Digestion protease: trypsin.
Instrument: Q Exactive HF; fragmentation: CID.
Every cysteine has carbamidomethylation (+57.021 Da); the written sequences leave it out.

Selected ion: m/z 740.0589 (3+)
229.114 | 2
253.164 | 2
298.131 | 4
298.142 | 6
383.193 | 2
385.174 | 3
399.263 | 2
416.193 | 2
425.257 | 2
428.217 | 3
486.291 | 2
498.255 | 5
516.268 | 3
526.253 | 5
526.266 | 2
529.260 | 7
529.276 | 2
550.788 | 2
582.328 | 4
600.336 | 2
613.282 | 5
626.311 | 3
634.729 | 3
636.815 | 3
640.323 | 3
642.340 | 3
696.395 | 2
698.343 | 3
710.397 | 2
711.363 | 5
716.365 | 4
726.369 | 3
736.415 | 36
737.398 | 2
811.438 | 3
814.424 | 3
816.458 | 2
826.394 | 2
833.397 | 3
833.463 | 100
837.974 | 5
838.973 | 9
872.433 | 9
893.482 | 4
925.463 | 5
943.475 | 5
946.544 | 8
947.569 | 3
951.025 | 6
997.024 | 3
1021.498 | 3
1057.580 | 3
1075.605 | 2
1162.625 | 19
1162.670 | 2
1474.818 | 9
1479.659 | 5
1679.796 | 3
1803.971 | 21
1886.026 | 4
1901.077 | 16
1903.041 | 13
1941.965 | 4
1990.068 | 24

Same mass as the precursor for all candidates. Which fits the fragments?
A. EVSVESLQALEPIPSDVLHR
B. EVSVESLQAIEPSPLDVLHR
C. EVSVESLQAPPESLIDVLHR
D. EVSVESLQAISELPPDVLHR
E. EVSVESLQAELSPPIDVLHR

D, that is, EVSVESLQAISELPPDVLHR.

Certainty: 0.99
Ions assigned: {"b3-H2O": 298.142, "y3": 425.257, "b5-H2O": 526.253, "b6-H2O": 613.282, "b7-H2O": 726.369, "y6": 736.415, "y7": 833.463, "y15^2+": 837.974, "b8": 872.433, "y16-H2O^2+": 893.482, "b9-H2O": 925.463, "b9": 943.475, "y8": 946.544, "y9-H2O": 1057.580, "y9": 1075.605, "y10": 1162.625, "y13": 1474.818, "y16": 1803.971, "y17-NH3": 1886.026, "y17": 1903.041, "y18": 1990.068}